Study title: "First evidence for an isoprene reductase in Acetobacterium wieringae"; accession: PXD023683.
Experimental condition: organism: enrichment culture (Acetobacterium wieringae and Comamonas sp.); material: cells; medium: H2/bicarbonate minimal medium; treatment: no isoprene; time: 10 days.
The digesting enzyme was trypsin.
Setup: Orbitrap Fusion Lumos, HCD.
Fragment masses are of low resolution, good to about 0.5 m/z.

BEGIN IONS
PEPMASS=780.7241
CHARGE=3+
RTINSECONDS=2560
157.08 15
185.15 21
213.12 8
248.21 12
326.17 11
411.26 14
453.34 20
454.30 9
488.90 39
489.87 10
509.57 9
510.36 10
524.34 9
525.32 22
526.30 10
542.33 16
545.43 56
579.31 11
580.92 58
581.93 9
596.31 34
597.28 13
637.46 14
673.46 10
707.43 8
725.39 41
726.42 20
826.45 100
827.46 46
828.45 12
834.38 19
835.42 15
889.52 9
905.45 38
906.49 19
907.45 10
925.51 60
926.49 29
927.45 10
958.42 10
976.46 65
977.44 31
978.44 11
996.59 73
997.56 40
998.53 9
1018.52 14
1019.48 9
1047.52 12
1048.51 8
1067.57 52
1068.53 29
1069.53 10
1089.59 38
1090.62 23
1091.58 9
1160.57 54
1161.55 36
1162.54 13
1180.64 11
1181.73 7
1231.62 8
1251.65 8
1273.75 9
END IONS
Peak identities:
y(2) 248.21
y(3) 411.26
y(4) 525.32
y(5) 596.31
y(6) 725.39
y(7) 826.45
y(8) 925.51
y(9) 996.59
y(10) 1067.57
y(11) 1180.64
y(12) 1251.65
b(2) 185.15
b(5) 510.36
b(8) 889.52
b(9) 1018.52
b(10) 1089.59
b(10)++ 545.43
b(11) 1160.57
b(11)++ 580.92
b(12) 1273.75
b(12)++ 637.46
y(5)-NH3 579.31
y(6)-H2O 707.43
y(4) M+1 526.30
y(5) M+1 597.28
y(7) M+1 827.46
y(8) M+1 926.49
y(9) M+1 997.56
b(9) M+1 1019.48
y(10) M+1 1068.53
b(10) M+1 1090.62
b(11) M+1 1161.55
y(11) M+1 1181.73
Peptide: IAPDLTDYEAALAAVTEANYTK
Confidence in the match: secure, 99%
Explained intensity: 66% | Bonds covered: 15 of 21 | Precursor neutral mass: 2339.150 Da | Stretches of unproven order: I1-A2, P3-L5, T6-Y8, T21-K22